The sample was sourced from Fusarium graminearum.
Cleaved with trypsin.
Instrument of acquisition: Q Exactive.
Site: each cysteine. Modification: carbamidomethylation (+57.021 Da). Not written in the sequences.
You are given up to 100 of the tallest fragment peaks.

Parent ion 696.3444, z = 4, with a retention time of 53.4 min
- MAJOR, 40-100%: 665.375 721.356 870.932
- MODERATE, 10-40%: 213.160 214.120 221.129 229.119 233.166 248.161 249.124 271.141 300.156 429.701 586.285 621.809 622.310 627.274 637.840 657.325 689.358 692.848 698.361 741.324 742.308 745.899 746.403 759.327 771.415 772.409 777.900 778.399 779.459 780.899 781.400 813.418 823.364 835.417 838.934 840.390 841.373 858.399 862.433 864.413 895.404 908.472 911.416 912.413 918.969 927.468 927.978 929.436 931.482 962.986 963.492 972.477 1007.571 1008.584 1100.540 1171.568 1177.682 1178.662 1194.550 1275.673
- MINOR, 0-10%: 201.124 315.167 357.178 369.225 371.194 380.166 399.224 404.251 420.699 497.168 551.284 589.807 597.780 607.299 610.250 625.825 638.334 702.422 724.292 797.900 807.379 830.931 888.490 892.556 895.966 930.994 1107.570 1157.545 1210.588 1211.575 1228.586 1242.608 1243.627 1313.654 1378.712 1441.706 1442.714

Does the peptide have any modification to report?
Yes. What should be reported: oxidation on M24.

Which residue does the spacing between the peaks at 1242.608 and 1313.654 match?
They sit 71.046 apart, and that matches alanine (A) (residue mass 71.037).

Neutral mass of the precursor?
Take the m/z, subtract 1.00728, multiply what remains by 4, and you get 2781.348 Da.

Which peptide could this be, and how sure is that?
#1 NGTDGSLNVAIDAIGAAAAQHHFM(+15.99)GVTK (very high, 99%)

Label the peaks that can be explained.
721.36: y14++, 870.93: y17++, 689.36: y14-CH4SO++, 759.33: b8, 300.16: int(AID), 778.40: y15++ M+1, 777.90: y15++, 858.40: b9, 813.42: y16++, 229.12: int(ID), 963.49: y19++ M+1, 929.44: b10, 742.31: b8-NH3, 972.48: y8, 657.33: y12++, 741.32: b8-H2O, 835.42: y7, 248.16: y2, 692.85: y13++, 912.41: b10-NH3, 962.99: y19++, 698.36: y6, 841.37: b9-NH3, 746.40: y15-CH4SO++ M+1, 911.42: b10-H2O, 771.42: y7-CH4SO, 745.90: y15-CH4SO++, 1171.57: y10, 838.93: y17-CH4SO++, 586.29: y10++, 840.39: b9-H2O, 271.14: int(AAQ), 927.47: y18++, 1100.54: y9, 622.31: y11++ M+1, 214.12: int(NV), 627.27: b7-H2O, 908.47: y8-CH4SO, 918.97: y18-NH3++, 621.81: y11++, 1442.71: y14 M+1, 1313.65: y12, 1441.71: y14, 1107.57: y10-CH4SO, 315.17: int(SLN), 404.25: y4, 1157.55: b12, 551.28: y5, 1211.58: b13-NH3, 357.18: int(DAIG), 371.19: int(AIDA), 399.22: int(VAID), 930.99: y19-CH4SO++, 1242.61: y11, 589.81: y11-CH4SO++, 201.12: int(SL), 1228.59: b13, 1210.59: b13-H2O